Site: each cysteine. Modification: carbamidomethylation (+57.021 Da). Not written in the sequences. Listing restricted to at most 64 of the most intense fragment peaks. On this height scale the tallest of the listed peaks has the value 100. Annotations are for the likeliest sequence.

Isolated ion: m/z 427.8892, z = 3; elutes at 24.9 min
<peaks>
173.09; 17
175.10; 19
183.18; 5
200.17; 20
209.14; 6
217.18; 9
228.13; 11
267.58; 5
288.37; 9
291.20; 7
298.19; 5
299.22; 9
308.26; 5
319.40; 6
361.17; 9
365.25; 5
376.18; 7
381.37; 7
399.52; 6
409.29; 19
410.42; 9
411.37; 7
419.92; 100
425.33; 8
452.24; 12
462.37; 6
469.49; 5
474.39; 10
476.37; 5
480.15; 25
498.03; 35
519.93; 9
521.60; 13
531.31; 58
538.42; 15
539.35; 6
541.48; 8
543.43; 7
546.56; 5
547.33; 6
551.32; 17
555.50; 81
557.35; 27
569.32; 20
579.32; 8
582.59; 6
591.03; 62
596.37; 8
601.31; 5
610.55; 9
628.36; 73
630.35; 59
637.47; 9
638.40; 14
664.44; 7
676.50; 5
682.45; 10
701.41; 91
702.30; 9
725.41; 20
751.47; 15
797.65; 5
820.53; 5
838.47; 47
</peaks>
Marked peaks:
- 419.92: y8++
- 701.41: y7
- 555.50: y11++
- 591.03: y12++
- 630.35: y6
- 531.31: y5
- 838.47: y8
- 498.03: y10++
- 175.10: y1
- 173.09: b2
- 751.47: b8
- 452.24: b10-H2O++
- 474.39: y4
- 702.30: y7 13C
- 361.17: y3
- 291.20: b6++
- 376.18: b8++
- 469.49: y9++
Call: TADGVHAVGLADR
Estimated confidence: 99%
Competing matches: none in contention
Molecular formula: C53H88N18O19
Calculated monoisotopic mass: 1280.6473 Da
Matched intensity: 56%
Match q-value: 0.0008
Precursor neutral mass: 1280.646 Da

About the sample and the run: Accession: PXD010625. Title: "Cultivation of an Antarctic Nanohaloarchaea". The sample: run type: fraction series; organism: Candidatus Nanohaloarchaeum antarcticus with Halorubrum lacusprofundi (enrichment co-culture); material: cells (whole cell protein extract); extract: SDS-PAGE gel slice, in-gel trypsin digest; fraction: gel slice below 52 kDa. The protease used was trypsin. Spectra were acquired on Orbitrap Fusion Lumos. MS2 resolution: low (0.5 m/z tolerance).